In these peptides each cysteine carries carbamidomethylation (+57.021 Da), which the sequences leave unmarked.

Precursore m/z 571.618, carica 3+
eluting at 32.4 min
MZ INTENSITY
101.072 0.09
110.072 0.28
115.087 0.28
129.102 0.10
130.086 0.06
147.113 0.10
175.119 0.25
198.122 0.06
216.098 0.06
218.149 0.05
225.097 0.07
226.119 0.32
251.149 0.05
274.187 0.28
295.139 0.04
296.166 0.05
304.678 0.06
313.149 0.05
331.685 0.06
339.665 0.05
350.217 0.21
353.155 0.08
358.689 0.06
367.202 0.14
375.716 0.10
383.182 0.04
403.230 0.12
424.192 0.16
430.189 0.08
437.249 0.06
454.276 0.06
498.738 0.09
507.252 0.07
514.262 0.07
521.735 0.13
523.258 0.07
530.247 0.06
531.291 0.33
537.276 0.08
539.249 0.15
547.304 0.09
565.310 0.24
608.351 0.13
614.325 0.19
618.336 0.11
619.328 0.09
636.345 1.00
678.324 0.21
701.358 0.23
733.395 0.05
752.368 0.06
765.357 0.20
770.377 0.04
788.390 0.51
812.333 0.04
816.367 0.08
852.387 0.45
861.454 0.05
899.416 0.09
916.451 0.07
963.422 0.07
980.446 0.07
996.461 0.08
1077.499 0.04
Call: VLHSQAPQSSM[+15.9949]QEVR, very strong
Intensity explained: 80% | Cleavages seen: 12 of 14 | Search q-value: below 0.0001 | Protein: AarF domain-containing protein kinase 1 (Adck1, Q9D0L4) | Residues: 117-131 | Organism: Mus musculus | Residues whose order the peaks leave open: V1-H3
Peak identities: {"101.07": "immonium Q", "110.07": "immonium H", "175.12": "y_1", "198.12": "PQ-CO internal", "216.10": "SQ internal", "225.10": "HS internal", "226.12": "PQ internal", "251.15": "LH internal", "274.19": "y_2", "295.14": "PQS-H2O internal", "313.15": "PQS internal", "339.67": "y_5 2+", "350.22": "b_3", "353.16": "HSQ internal", "358.69": "b_7-NH3 2+", "367.20": "b_7 2+", "383.18": "y_6 2+", "403.23": "y_3", "424.19": "HSQA internal", "437.25": "b_4", "507.25": "y_9-CH4SO 2+", "514.26": "y_4-NH3", "530.25": "y_9-H2O 2+", "531.29": "y_4", "539.25": "y_9 2+", "547.30": "b_5-H2O", "565.31": "b_5", "608.35": "a_6", "614.33": "y_5-CH4SO", "618.34": "b_6-H2O", "619.33": "b_6-NH3", "636.35": "b_6", "678.32": "y_5", "701.36": "y_6-CH4SO", "733.40": "b_7", "765.36": "y_6", "788.39": "y_7-CH4SO", "852.39": "y_7", "861.45": "b_8", "916.45": "y_8-CH4SO", "963.42": "y_8-NH3", "980.45": "y_8", "1077.50": "y_9"}

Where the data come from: The biological source of the sample is Mus musculus. Sample details: genotype: wild type; material: heart; extract: integral membrane fraction (carbonate-extracted); time: adult. The proteins had been digested by trypsin.